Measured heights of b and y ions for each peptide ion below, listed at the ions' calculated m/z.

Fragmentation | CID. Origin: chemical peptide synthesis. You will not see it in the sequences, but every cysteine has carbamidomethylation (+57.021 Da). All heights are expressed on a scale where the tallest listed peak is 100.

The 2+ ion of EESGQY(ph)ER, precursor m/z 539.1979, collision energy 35
175.119 [8] y1 | 259.092 [15] b2 | 304.162 [22] y2 | 338.129 [4] y4^2 | 346.124 [1] b3 |
366.639 [19] y5^2 | 410.155 [100] y6^2 | 474.677 [10] y7^2 | 531.205 [12] b5 | 547.191 [82] y3 |
675.250 [16] y4 | 732.271 [28] y5 | 819.303 [19] y6 | 903.277 [6] b7

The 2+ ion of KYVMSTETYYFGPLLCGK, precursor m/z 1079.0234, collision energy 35
364.165 [15] y3 | 391.234 [9] b3 | 477.249 [15] y4 | 522.274 [17] b4 | 527.773 [3] y9^2 |
590.333 [5] y5 | 609.307 [6] b5 | 633.789 [6] b10^2 | 659.829 [6] y11^2 | 687.386 [46] y6 |
707.323 [5] b11^2 | 710.354 [11] b6 | 724.350 [6] y12^2 | 744.407 [100] y7 | 774.874 [5] y13^2 |
784.361 [8] b13^2 | 818.390 [5] y14^2 | 839.397 [38] b7 | 840.903 [11] b14^2 | 883.910 [14] y15^2 |
891.476 [89] y8 | 897.445 [14] b15^2 | 933.444 [11] y16^2 | 940.444 [29] b8 | 977.460 [5] b16^2 |
1005.971 [12] b17^2 | 1014.976 [55] y17^2 | 1054.539 [89] y9 | 1103.508 [35] b9 | 1217.602 [48] y10 |
1266.571 [54] b10 | 1318.650 [75] y11 | 1413.640 [68] b11 | 1447.693 [35] y12 | 1470.661 [25] b12 |
1548.740 [26] y13 | 1567.714 [5] b13 | 1635.772 [46] y14 | 1680.798 [12] b14 | 1766.813 [23] y15 |
1793.882 [22] b15 | 1865.881 [14] y16 | 1953.912 [8] b16

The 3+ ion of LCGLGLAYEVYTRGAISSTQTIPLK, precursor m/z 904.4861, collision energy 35
274.122 [2] b2 | 331.143 [6] b3 | 357.250 [17] y3 | 444.228 [4] b4 | 470.334 [5] y4 |
501.249 [3] b5 | 544.322 [2] y10^2 | 571.381 [3] y5 | 614.333 [5] b6 | 685.370 [5] b7 |
686.401 [6] y13^2 | 699.440 [4] y6 | 736.925 [7] y14^2 | 748.882 [4] b13^2 | 777.393 [6] b14^2 |
800.488 [6] y7 | 812.911 [12] b15^2 | 818.457 [17] y15^2 | 848.433 [8] b8 | 867.991 [17] y16^2 |
869.453 [20] b16^2 | 887.520 [17] y8 | 912.969 [1] b17^2 | 932.512 [18] y17^2 | 956.485 [5] b18^2 |
974.552 [24] y9 | 977.476 [5] b9 | 1014.044 [51] y18^2 | 1049.563 [71] y19^2 | 1071.038 [5] b20^2 |
1076.544 [4] b10 | 1087.636 [15] y10 | 1106.105 [23] y20^2 | 1121.562 [22] b21^2 | 1134.615 [91] y21^2 |
1158.673 [3] y11 | 1178.104 [41] b22^2 | 1191.157 [8] y22^2 | 1215.694 [7] y12 | 1219.668 [100] y23^2 |
1226.631 [4] b23^2 | 1239.608 [2] b11 | 1283.173 [14] b24^2 | 1299.683 [5] y24^2

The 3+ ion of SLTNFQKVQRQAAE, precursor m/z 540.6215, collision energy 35
219.098 [6] y2 | 401.214 [6] y7^2 | 416.214 [6] b4 | 459.756 [6] b8^2 | 465.262 [16] y8^2 |
523.785 [12] b9^2 | 529.291 [47] y9^2 | 563.282 [3] b5 | 574.294 [9] y5 | 601.836 [6] b10^2 |
602.825 [47] y10^2 | 659.847 [100] y11^2 | 665.865 [6] b11^2 | 691.341 [6] b6 | 701.383 [41] b12^2 |
702.353 [28] y6 | 736.902 [72] b13^2 | 801.421 [3] y7 | 819.436 [3] b7

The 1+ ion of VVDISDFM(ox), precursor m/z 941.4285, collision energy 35
313.122 [11] y2 | 314.171 [4] b3 | 427.255 [5] b4 | 428.149 [5] y3 | 514.287 [7] b5 |
515.181 [37] y4 | 628.265 [17] y5 | 629.314 [27] b6 | 743.292 [29] y6 | 776.383 [100] b7

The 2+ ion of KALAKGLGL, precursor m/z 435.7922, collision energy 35
189.123 [9] y2 | 200.139 [9] b2 | 313.223 [6] b3 | 341.734 [6] b7^2 | 359.229 [4] y4 |
370.245 [13] b8^2 | 371.745 [4] y8^2 | 384.261 [11] b4 | 487.324 [13] y5 | 512.355 [11] b5 |
558.361 [26] y6 | 569.377 [4] b6 | 671.445 [64] y7 | 682.461 [9] b7 | 739.482 [4] b8 |
742.482 [100] y8